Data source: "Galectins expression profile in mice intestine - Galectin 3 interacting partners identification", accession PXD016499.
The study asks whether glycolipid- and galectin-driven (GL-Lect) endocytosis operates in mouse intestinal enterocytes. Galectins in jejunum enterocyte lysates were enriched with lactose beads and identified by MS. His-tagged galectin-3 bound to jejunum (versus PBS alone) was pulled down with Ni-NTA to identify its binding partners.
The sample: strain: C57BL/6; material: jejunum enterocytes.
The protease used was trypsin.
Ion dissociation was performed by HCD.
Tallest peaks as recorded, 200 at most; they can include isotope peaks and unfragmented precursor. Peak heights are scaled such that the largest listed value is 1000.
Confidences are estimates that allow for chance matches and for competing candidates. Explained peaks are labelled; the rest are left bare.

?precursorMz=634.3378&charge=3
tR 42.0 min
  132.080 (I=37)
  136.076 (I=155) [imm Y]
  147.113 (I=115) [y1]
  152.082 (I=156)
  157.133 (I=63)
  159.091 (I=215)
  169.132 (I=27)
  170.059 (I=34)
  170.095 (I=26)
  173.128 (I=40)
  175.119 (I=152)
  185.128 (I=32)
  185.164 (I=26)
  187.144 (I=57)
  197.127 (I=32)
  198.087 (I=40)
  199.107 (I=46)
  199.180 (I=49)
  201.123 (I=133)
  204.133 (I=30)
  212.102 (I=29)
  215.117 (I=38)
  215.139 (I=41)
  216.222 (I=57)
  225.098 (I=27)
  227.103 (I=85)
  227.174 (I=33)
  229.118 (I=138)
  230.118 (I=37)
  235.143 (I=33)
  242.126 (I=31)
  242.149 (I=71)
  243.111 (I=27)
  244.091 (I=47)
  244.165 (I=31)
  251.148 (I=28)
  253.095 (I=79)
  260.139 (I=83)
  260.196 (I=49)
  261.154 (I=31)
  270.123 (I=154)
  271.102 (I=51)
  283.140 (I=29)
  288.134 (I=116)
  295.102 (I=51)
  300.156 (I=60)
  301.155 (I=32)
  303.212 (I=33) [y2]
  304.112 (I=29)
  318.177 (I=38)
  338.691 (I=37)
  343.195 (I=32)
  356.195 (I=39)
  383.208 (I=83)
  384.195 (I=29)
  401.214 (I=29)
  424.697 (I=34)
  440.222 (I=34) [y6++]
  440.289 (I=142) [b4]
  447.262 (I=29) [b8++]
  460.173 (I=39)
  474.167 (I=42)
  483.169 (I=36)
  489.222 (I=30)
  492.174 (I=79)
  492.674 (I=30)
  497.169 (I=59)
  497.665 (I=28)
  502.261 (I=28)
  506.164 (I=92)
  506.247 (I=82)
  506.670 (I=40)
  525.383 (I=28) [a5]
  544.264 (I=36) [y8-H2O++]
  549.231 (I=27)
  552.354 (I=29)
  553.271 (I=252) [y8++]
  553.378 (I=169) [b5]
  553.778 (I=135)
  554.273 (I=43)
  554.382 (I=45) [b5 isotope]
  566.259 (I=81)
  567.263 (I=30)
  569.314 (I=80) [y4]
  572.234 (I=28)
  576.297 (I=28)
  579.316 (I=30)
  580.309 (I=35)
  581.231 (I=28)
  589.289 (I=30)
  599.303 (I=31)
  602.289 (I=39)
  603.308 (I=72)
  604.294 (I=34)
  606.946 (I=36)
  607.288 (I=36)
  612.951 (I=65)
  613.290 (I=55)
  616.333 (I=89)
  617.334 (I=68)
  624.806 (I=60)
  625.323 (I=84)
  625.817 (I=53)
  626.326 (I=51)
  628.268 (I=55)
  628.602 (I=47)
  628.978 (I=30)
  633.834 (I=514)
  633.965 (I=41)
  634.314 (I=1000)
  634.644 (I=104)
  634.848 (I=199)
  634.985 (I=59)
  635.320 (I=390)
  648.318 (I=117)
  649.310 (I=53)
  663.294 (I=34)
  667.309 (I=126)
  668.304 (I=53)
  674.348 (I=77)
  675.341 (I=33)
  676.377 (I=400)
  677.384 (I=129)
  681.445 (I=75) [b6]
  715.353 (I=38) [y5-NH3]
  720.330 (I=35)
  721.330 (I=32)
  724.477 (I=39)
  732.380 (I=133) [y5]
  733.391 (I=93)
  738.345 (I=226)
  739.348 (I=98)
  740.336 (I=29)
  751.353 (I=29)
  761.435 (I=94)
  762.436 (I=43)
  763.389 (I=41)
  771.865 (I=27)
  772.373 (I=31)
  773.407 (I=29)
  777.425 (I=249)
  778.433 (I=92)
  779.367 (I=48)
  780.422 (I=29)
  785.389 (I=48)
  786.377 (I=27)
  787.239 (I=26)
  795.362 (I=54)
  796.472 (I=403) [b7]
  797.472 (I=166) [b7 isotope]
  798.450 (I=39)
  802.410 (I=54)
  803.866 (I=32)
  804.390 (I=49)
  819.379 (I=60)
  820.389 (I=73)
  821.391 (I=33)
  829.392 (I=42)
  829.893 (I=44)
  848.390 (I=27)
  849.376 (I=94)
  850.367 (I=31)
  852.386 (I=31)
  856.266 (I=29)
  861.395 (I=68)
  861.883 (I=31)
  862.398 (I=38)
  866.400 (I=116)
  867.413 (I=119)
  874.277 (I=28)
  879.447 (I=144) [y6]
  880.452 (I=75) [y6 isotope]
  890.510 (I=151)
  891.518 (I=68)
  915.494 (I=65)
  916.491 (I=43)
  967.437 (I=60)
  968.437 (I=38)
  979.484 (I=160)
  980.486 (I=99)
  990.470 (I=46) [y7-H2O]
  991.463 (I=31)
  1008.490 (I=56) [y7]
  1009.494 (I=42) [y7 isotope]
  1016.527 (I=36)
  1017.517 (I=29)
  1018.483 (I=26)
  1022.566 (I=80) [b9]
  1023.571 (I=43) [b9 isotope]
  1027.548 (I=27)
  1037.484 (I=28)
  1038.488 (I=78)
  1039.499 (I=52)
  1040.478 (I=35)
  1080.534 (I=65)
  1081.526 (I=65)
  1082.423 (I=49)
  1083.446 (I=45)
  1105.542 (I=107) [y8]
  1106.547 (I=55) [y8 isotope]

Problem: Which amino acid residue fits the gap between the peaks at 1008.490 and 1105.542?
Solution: gap=97.052; residue=proline (P); residue mass=97.053

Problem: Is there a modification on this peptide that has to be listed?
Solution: No modification to report.

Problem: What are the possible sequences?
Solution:
- RVALLQDPEFYEHRK - 0.99

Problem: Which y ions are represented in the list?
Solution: y1, y2, y4, y5, y6, y7 and y8.

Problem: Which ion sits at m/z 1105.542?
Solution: mz=1105.542; ion=y8; description=the last 8 residues (PEFYEHRK), charge 1+

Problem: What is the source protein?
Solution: Bifunctional 3'-phosphoadenosine 5'-phosphosulfate synthase 2 (Papss2, O88428), residues 330 to 344 (other genes whose proteins hold it: 1).